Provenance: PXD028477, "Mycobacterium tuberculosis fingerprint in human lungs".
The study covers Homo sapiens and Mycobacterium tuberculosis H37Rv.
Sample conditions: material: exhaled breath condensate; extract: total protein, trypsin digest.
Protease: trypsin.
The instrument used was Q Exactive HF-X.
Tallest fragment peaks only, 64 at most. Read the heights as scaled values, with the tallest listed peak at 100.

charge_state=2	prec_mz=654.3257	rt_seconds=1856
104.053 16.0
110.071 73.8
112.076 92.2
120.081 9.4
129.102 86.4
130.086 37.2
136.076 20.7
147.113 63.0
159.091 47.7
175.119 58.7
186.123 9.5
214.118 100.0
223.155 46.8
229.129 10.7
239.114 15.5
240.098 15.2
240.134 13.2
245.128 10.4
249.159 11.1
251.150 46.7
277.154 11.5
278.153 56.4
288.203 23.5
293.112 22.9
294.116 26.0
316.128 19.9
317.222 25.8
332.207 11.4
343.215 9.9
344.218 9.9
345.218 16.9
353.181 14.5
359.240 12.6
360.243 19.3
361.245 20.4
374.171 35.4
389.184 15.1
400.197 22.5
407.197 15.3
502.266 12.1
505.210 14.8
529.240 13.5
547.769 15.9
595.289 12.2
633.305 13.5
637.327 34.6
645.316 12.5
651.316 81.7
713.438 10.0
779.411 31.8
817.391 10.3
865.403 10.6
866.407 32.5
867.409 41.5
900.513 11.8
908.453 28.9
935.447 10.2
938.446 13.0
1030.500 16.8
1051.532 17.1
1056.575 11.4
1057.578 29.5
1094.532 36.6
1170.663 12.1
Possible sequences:
- (+27.99)-GKWEKPFEMK (0.60)
- GK(+27.99)WEKPFEMK (0.30)
The fragments leave the site open.
Organism: Bos taurus
Labelled peaks, assuming the first: y1 147.11; y2 278.15; y3 407.20; y5 651.32; y6 779.41; y7 908.45; y8 1094.53; y8^2+ 547.77; b2 214.12; b3 400.20; b4 529.24; b8 1030.50; y1-18 129.10; y1-17 130.09; y3-18 389.18; y5-18 633.31; a2 186.12; prec-18^2+ 645.32; internal PFE 374.17; internal EKPF 502.27; internal PFEM 505.21; M immonium 104.05; F immonium 120.08; W immonium 159.09